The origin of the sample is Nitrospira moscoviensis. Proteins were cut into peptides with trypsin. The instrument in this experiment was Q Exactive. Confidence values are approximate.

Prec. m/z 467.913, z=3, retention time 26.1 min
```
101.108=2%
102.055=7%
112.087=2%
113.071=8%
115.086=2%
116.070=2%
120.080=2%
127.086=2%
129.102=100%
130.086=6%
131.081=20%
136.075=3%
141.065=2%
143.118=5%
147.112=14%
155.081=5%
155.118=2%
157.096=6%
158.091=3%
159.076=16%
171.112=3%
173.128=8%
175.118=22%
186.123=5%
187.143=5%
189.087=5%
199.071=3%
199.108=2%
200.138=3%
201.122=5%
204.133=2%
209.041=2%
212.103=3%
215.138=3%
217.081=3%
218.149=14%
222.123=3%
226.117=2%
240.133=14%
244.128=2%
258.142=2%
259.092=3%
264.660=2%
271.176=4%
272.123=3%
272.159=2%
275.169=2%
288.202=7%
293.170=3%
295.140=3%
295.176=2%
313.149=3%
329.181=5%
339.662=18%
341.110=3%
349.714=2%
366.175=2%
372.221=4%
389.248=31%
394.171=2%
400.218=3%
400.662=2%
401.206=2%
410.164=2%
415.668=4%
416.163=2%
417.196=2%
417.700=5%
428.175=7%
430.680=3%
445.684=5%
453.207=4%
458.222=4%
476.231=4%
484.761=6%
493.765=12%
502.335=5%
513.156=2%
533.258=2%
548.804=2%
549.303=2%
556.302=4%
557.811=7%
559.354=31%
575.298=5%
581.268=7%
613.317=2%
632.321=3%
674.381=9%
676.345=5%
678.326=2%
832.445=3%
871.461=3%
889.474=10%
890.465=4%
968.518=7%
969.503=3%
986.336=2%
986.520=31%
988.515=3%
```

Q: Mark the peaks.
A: K immonium at 101.108, E immonium at 102.055, R-NH3 immonium at 112.087, a2 at 131.081, b2-H2O at 141.065, y1-NH3 at 158.091, b2 at 159.076, y1 at 175.118, y3-H2O++ at 186.123, int. PGG at 212.103, y2-NH3 at 271.176, int. GLT at 272.159, y2 at 288.202, int. PGGT at 313.149, y6-NH3++ at 329.181, y3-NH3 at 372.221, y3 at 389.248, int. PGGTD at 428.175, y10-H2O++ at 484.761, y10++ at 493.765, y4 at 502.335, y11-H2O++ at 548.804, y11-NH3++ at 549.303, y11++ at 557.811, y5 at 559.354, y6 at 674.381, y8 at 832.445, y9-H2O at 871.461, y9 at 889.474, y10-H2O at 968.518, y10-NH3 at 969.503, y10 at 986.520

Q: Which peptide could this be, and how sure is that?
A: ASEKPGGTDGLTLR
Match confidence: confident

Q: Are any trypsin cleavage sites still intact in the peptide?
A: None were missed.

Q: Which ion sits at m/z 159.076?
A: m/z 159.076: b2, the first 2 residues (AS), charge 1+.

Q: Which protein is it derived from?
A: Response regulator, LuxR family (NITMOv2_4017, A0A0K2GHK1), residues 141 to 154.

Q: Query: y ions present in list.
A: y1, y2, y3, y4, y5, y6, y8, y9, y10 and y11.